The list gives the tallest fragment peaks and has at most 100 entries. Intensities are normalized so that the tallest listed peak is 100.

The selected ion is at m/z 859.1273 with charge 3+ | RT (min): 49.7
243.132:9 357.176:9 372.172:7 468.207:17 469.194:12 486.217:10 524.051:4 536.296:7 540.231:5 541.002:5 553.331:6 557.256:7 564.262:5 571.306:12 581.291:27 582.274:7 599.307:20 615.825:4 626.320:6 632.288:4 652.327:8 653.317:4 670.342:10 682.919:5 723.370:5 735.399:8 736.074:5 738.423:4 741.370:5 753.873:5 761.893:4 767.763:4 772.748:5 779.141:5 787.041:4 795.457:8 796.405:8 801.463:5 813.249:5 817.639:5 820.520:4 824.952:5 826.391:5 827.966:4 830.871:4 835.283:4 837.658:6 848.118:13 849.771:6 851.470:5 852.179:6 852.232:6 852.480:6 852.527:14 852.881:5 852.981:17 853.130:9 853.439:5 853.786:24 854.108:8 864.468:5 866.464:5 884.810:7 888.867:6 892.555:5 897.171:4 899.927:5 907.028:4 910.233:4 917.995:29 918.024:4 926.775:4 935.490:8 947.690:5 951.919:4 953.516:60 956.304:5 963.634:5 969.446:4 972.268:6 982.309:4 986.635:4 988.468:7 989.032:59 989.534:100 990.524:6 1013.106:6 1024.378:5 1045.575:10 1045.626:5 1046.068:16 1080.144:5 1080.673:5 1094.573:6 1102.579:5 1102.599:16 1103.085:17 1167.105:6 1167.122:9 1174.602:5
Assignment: ELENLAAMDLELQKIAEKFSQR-[Amidated]
Chance of being right: 0.99
Could also be: none in contention
Explained intensity: 55% | Backbone bonds with an ion: 11 of 21 | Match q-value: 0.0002 | Organism: Mus musculus | Neutral mass: 2574.360 Da | Residues whose order the peaks leave open: E1-L2, D9-L10, E11-Q13, K14-I15, A16-K18, F19-R22
Fragment annotation: y17++ 13C 989.534, y16++ 953.516, y17++ 989.032, y15++ 917.995, b5-H2O 581.291, b5 599.307, b4-H2O 468.207, y18++ 13C 1046.068, y19++ 1102.599, b4-NH3 469.194, a5 571.306, b4 486.217, y18++ 1045.575, b6 670.342, b2 243.132, precursor-H2O+++ 853.130, y20++ 1167.122, internal LEN 357.176, y19+++ 735.399, b6-H2O 652.327, b3 372.172, b5-NH3 582.274, y4 536.296, y14++ 852.480, y9++ 553.331, b7 741.370, b7-H2O 723.370, y7 864.468, precursor-NH3+++ 853.439, y12++ 738.423, b9-H2O 969.446, b6-NH3 653.317

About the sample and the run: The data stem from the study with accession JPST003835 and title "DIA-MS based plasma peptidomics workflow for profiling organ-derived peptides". Organism: Mus musculus. Recorded for this sample: material: pancreas; extract: endogenous peptide extract. Protease: none. Acquisition was done on timsTOF HT.